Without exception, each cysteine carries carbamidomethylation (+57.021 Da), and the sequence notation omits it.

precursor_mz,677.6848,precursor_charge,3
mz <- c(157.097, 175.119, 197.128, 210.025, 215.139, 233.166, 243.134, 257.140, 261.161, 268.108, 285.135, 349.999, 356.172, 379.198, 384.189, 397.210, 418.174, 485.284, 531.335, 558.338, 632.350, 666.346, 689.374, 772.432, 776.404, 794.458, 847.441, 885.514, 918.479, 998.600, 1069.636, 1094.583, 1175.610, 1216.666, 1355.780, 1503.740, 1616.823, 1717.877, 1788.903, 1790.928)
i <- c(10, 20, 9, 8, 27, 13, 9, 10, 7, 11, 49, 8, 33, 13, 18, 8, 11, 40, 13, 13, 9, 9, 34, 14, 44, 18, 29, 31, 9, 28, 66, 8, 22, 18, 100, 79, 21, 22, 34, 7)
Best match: EIATIGDDETQIVDTVRR
Probability: 90%
Modified residues: none; Chemical formula: C84H143N25O33; Theoretical neutral mass: 2030.0280 Da; Matched intensity: 28%; Bond coverage: 8 of 17; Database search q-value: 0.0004; Organism: Saccharomyces cerevisiae; Measured neutral mass: 2030.033 Da; Stretches of unproven order: E1-I2, G6-D7, E9-D14, T15-R17
Explained peaks: 175.12 = y1, 531.34 = y4, 1216.67 = y10, 666.35 = y11++, 1503.74 = y13, 1616.82 = y14, 1717.88 = y15, 1788.90 = y16, 243.13 = b2, 397.21 = b4-H2O, 215.14 = a2

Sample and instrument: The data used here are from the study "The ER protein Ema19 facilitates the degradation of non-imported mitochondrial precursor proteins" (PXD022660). Organisms in this study: Chlamydomonas reinhardtii and Saccharomyces cerevisiae. The study asks how the ER membrane protein Ema19 affects the fate of mitochondrial precursor proteins that fail to be imported in yeast. Sample conditions: material: cell lysate; medium: full medium with 2% glucose; extract: GFP-Trap co-immunoprecipitation, on-bead tryptic digest. Proteins were digested with trypsin. Data were collected on Q Exactive HF. These are deconvoluted peaks, so an ion of higher charge, the precursor included, can appear at its 1+ m/z.